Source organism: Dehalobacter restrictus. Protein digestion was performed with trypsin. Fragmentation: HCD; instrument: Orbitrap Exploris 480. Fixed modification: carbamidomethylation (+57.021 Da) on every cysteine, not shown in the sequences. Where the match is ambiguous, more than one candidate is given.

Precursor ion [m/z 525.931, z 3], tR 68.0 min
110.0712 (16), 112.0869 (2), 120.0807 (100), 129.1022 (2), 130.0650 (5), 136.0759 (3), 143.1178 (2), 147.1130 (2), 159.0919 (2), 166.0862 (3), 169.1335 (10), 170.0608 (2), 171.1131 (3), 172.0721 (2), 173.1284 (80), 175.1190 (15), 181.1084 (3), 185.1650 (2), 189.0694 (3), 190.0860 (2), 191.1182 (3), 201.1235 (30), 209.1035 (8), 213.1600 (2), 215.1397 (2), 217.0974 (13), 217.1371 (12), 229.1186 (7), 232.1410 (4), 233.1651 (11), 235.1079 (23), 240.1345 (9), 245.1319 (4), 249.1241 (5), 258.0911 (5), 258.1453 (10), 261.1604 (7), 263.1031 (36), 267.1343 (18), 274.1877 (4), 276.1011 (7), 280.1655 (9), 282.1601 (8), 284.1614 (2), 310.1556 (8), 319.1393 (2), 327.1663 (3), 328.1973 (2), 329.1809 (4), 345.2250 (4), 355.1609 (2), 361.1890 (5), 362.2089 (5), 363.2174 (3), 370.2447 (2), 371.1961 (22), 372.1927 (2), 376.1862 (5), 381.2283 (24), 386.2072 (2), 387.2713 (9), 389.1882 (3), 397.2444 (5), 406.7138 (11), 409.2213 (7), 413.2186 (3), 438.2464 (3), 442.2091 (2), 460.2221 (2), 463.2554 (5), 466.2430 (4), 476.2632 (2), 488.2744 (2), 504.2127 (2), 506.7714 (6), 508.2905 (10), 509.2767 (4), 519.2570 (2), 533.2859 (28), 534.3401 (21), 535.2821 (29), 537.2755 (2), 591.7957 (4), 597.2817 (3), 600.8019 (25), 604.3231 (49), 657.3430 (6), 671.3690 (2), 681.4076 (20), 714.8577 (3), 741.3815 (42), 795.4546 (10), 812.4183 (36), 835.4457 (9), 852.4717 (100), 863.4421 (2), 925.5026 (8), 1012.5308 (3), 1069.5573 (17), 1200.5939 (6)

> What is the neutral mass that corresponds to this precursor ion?
1574.771 Da [(m/z − 1.00728) × 3].

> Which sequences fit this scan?
- FDIMGSIAHAGMLGR (99%)

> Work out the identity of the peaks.
H immonium 110.0712
R-NH3 immonium 112.0869
F immonium 120.0807
int. LG-CO 143.1178
int. LG 171.1131
y1 175.1190
int. AH-CO 181.1084
int. MG 189.0694
int. AH 209.1035
int. IM-CO 217.1371
int. DI 229.1186
y2 232.1410
a2 235.1079
int. IM 245.1319
int. MGS-H2O 258.0911
b2 263.1031
int. MGS 276.1011
y3-NH3 328.1973
int. GSIA 329.1809
y3 345.2250
y7²⁺ 371.1961
b3 376.1862
int. IMGS 389.1882
y8²⁺ 406.7138
int. SIAH 409.2213
y9²⁺ 463.2554
y4 476.2632
y10²⁺ 506.7714
y5 533.2859
y11²⁺ 535.2821
y12-H2O²⁺ 591.7957
y12²⁺ 600.8019
y6 604.3231
y13²⁺ 657.3430
y14²⁺ 714.8577
y7 741.3815
y8 812.4183
y9 925.5026
y10 1012.5308
y11 1069.5573
y12 1200.5939
Further peaks fit a co-eluting peptide: SLGNFFLVR, charge 2, m/z 526.80; its peaks: b2 201.1235, b3 258.1453, y2 274.1877, y3 387.2713, b5 519.2570, y4 534.3401, y5 681.4076, y6 795.4546, y7 852.4717